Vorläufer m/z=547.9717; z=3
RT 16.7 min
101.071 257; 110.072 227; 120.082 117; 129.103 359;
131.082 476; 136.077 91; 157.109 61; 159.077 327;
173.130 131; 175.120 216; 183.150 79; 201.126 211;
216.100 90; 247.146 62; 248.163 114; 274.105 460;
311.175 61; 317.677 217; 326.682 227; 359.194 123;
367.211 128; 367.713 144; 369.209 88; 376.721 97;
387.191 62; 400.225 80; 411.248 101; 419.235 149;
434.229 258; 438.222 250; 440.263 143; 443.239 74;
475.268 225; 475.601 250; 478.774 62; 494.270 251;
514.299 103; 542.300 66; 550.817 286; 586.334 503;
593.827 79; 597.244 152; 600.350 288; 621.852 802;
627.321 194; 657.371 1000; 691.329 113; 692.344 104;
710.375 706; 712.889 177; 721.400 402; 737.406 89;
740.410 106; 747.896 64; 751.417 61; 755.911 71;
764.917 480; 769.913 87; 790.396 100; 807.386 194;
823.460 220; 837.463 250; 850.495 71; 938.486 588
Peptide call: LSQAAALSAAAVRQER
Confidence in the match: 0.90
Formula: C68H120N24O23; Theoretical neutral mass: 1640.8958 Da; Bonds covered: 8 of 15; Protein: Alanine racemase (DEACI_1339, A0A8S0XB27); Location: 105-120; Species: Acididesulfobacillus acetoxydans; Precursor neutral mass: 1640.893 Da; Residues whose order the peaks leave open: S8-E15
Peak identities:
101.071 257 Imm-Q; 110.072 227 ?; 120.082 117 ?; 129.103 359 ?;
131.082 476 ?; 136.077 91 ?; 157.109 61 y1-18; 159.077 327 ?;
173.130 131 a2; 175.120 216 y1; 183.150 79 ?; 201.126 211 b2;
216.100 90 ?; 247.146 62 ?; 248.163 114 ?; 274.105 460 ?;
311.175 61 b3-18; 317.677 217 ?; 326.682 227 ?; 359.194 123 ?;
367.211 128 ?; 367.713 144 ?; 369.209 88 ?; 376.721 97 ?;
387.191 62 ?; 400.225 80 b4; 411.248 101 ?; 419.235 149 ?;
434.229 258 ?; 438.222 250 ?; 440.263 143 ?; 443.239 74 ?;
475.268 225 ?; 475.601 250 ?; 478.774 62 ?; 494.270 251 y9^2;
514.299 103 a6; 542.300 66 b6; 550.817 286 y10^2; 586.334 503 y11^2;
593.827 79 ?; 597.244 152 ?; 600.350 288 ?; 621.852 802 y12^2;
627.321 194 ?; 657.371 1000 y13^2; 691.329 113 ?; 692.344 104 ?;
710.375 706 ?; 712.889 177 y14-17^2; 721.400 402 y14^2; 737.406 89 ?;
740.410 106 ?; 747.896 64 ?; 751.417 61 ?; 755.911 71 y15-18^2;
764.917 480 y15^2; 769.913 87 ?; 790.396 100 ?; 807.386 194 ?;
823.460 220 ?; 837.463 250 ?; 850.495 71 ?; 938.486 588 ?
Another precursor seems to contribute: SADIYLGETK (2+), giving 159.077 [b2] | 248.163 [y2] | 274.105 [b3] | 387.191 [b4] | 434.229 [y4] | 710.375 [y6] | 823.460 [y7] | 938.486 [y8]

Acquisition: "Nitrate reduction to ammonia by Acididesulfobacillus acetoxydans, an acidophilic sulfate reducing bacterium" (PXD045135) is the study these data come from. Sample from Acididesulfobacillus acetoxydans. Proteolysis: trypsin. Run on Orbitrap Exploris 480, fragmented with HCD.